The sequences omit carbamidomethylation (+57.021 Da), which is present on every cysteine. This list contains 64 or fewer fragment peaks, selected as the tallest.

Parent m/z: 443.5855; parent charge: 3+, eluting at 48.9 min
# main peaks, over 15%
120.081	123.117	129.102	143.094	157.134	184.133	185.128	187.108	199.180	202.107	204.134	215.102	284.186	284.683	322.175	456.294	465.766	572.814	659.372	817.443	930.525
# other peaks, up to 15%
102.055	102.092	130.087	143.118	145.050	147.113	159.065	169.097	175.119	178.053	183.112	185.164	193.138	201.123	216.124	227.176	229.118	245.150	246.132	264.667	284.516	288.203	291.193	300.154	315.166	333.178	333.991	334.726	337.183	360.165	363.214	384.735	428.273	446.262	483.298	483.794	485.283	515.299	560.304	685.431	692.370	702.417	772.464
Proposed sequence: ALDVLDKQLEGK (99%)
Modified residues: none; Chemical formula: C58H101N15O20; Precursor error: -0.0 ppm; Matched intensity: 41%; Organism: Ectocarpus siliculosus; Residues whose order the peaks leave open: A1-L2, K7-Q8
Matched peaks:
ion	m/z
immonium E	102.055
y1-H2O	129.102
y1-NH3	130.087
y1	147.113
a2	157.134
b2	185.128
y2-NH3	187.108
y2	204.134
b3	300.154
y3-H2O	315.166
y3	333.178
y4	446.262
y8 2+	465.766
y9 2+	515.299
y10 2+	572.814
y6	702.417
y7	817.443
y8	930.525

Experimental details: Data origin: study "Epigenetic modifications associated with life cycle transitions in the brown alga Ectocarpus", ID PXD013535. The sample is from Ectocarpus siliculosus. The study surveys histone post-translational modifications in the brown alga Ectocarpus by mass spectrometry of gel-purified histones. It combines this census with ChIP-seq and RNA-seq of sporophyte and gametophyte generations to relate histone marks to generation-biased gene expression. The deposited runs are identification runs. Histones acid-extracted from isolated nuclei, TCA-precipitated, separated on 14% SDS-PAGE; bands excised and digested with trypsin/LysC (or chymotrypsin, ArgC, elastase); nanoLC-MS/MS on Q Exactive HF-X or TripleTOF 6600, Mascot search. The peptides come from proteins digested with trypsin. For these measurements the instrument was Q Exactive HF-X and fragmentation was done by HCD.